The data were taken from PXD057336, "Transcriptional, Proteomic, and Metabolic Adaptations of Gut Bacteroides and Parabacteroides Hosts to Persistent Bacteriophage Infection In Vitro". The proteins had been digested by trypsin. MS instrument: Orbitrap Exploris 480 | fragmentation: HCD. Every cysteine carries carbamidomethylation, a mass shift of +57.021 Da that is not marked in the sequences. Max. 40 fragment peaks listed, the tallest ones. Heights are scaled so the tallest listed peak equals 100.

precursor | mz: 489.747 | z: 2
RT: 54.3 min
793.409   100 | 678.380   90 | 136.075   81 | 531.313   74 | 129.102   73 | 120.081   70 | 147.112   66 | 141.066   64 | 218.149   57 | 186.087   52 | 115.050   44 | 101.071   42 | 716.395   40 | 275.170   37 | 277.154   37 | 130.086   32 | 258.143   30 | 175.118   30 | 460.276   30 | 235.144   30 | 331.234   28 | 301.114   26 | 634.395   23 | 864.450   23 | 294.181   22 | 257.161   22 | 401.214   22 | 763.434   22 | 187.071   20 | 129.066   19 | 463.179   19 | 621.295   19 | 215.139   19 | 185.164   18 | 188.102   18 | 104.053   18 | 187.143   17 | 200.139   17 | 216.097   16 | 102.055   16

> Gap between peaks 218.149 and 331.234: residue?
The spacing comes out at 113.085. That corresponds to leucine or isoleucine (L/I), residue mass 113.084.

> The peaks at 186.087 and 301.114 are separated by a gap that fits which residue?
Subtraction gives 115.027, which matches the residue mass of aspartate (D) (115.027).

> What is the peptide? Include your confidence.
GGADFAEIAK (high)

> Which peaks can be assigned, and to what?
internal-GA-CO 101.071
E immonium 102.055
b2 115.050
F immonium 120.081
internal-GA 129.066
y1-H2O 129.102
y1-NH3 130.086
y1 147.112
b3 186.087
internal-AD 187.071
y2-H2O 200.139
y2 218.149
b4 301.114
y3 331.234
y4 460.276
internal-DFAE 463.179
y5 531.313
y6 678.380
y7 793.409
y8 864.450

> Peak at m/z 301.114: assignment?
At m/z 301.114: b4, corresponding to the first 4 residues (GGAD), charge 1+.